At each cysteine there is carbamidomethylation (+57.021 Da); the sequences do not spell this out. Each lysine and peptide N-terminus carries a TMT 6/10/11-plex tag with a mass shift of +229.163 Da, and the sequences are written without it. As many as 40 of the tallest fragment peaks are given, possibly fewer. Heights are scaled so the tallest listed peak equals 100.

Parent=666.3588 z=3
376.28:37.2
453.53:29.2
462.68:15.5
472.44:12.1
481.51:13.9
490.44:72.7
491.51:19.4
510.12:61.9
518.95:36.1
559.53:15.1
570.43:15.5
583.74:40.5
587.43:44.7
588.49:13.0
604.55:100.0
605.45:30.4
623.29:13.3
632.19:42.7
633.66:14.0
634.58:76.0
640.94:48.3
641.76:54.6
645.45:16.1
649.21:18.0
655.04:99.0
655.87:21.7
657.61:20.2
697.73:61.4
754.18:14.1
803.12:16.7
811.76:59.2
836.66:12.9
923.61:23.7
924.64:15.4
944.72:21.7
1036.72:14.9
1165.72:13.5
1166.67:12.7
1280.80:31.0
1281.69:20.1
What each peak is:
mz,ion
376.28,y1
453.53,b6-H2O++
462.68,b6++
472.44,b2 or y2-H2O
481.51,y6++
490.44,y2
491.51,y2 13C
510.12,b7-H2O++
518.95,b7++
559.53,b3
583.74,b8++
604.55,y3
605.45,y3 13C
632.19,b9-H2O++
640.94,b9++
697.73,b10++
811.76,b12++
836.66,b5
923.61,b6
924.64,b6 13C
1036.72,b7
1165.72,b8
1280.80,b9
1281.69,b9 13C
Leading candidate: ELSYNSLEDLNNK - 99%
Modifications: only the fixed ones; Molecular formula: C81[13C]8H143N19[15N]2O30; Calculated mass: 1996.0519 Da; Intensity explained: 64%; Cleavages seen: 9 of 12

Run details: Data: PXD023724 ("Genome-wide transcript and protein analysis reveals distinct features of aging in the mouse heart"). The biological material was derived from Mus musculus. Experimental condition: strain: Diversity Outbred; material: heart; mixed in run: 10 mice of ages 6, 12 and 18 months, both sexes. Peptides were produced with trypsin as the protease. The instrument was Orbitrap Fusion, and the fragmentation method was CID. Fragment masses are of low resolution, good to about 0.5 m/z.